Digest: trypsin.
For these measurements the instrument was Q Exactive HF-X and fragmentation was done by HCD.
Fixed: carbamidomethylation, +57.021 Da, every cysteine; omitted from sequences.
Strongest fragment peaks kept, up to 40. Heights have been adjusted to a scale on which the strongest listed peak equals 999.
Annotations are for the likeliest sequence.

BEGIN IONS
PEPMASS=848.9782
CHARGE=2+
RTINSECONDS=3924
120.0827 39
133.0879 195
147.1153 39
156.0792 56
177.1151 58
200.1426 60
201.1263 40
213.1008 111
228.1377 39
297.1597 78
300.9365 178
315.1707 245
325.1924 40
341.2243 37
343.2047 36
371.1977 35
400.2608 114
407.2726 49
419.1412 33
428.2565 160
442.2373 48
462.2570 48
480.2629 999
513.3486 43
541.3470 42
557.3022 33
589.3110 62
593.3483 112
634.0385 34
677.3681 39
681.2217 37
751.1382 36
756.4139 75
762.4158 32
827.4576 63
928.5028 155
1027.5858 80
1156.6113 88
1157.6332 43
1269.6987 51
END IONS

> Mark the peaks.
y1 at 156.08 | y2 at 213.10 | y5 at 480.26 | y6 at 593.35 | y7 at 756.41 | y8 at 827.46 | y9 at 928.50 | y11 at 1156.61 | y12 at 1269.70 | b2 at 201.13 | b3 at 315.17 | b4 at 428.26 | b5 at 541.35 | b3-18 at 297.16 | a4 at 400.26 | a5 at 513.35 | internal NL-28 at 200.14 | internal NL at 228.14 | internal PGIG at 325.19 | internal NLL at 341.22

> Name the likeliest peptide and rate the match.
LSNLLEVTAYIPGIGH
Confidence in the match: firm

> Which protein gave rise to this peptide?
Small ribosomal subunit protein uS12 (rpsL, A0A2R7ZU62, Carnobacterium divergens), residues 70 to 85 (shared; other genes: 1).

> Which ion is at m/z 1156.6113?
You are looking at y11 at m/z 1156.6113, which corresponds to the last 11 residues (EVTAYIPGIGH), charge 1+.

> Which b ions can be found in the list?
b2, b3, b4 and b5.